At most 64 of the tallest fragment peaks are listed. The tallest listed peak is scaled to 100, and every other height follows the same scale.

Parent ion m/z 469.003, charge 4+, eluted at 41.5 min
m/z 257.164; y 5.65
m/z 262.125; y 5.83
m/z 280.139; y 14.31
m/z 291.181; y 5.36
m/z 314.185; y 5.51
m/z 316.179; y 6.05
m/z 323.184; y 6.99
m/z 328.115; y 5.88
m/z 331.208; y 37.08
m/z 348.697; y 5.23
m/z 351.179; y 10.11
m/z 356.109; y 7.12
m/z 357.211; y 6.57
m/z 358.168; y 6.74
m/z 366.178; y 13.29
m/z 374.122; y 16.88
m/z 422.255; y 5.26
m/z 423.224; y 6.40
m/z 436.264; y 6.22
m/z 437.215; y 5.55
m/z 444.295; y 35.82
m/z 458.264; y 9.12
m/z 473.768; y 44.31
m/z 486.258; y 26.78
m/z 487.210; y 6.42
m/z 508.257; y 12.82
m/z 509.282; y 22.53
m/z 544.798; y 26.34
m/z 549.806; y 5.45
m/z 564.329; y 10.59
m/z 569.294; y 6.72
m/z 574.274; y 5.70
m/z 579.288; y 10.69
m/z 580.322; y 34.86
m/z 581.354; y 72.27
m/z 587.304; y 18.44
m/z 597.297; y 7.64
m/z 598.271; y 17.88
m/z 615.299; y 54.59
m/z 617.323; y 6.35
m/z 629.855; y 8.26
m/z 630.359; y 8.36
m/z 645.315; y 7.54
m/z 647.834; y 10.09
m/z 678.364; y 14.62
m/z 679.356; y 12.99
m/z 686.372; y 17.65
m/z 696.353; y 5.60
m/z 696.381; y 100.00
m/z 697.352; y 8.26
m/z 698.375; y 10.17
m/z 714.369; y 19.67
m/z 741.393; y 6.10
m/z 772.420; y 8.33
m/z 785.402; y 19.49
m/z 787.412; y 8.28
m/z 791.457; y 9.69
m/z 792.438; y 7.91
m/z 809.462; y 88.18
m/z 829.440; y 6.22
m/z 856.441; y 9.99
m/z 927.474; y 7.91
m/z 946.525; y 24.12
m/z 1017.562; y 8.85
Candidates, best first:
- KLDEEVAAAHLDHLGVR	near certain, 99%
Molecular formula: C81H133N25O26
Monoisotopic mass: 1871.9854 Da
Matched peaks: {"257.164": "y2-NH3", "280.139": "int. AAH", "291.181": "y5++", "314.185": "y3-NH3", "316.179": "y8+++", "331.208": "y3", "348.697": "y6++", "351.179": "int. AAAH", "356.109": "int. DEE-H2O", "357.211": "b3", "366.178": "int. HLD", "374.122": "int. DEE", "437.215": "int. AHLD", "444.295": "y4", "458.264": "a4", "473.768": "y8++", "486.258": "b4", "509.282": "y9++", "544.798": "y10++", "564.329": "y5-NH3", "580.322": "y11++", "581.354": "y5", "587.304": "a5", "597.297": "b5-H2O", "598.271": "b5-NH3", "615.299": "b5", "629.855": "y12++", "630.359": "y12++ isotope", "678.364": "y6-H2O", "679.356": "y6-NH3", "686.372": "a6", "696.353": "b6-H2O", "696.381": "y6", "697.352": "b6-NH3", "714.369": "b6", "785.402": "b7", "791.457": "y7-H2O", "792.438": "y7-NH3", "809.462": "y7", "856.441": "b8", "927.474": "b9", "946.525": "y8", "1017.562": "y9"}

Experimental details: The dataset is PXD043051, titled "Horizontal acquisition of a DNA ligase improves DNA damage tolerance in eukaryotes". The sample was obtained from Adineta vaga. Experimental condition: material: whole animal soluble protein extract. Protein digestion was performed with trypsin. Acquisition was done on timsTOF Pro.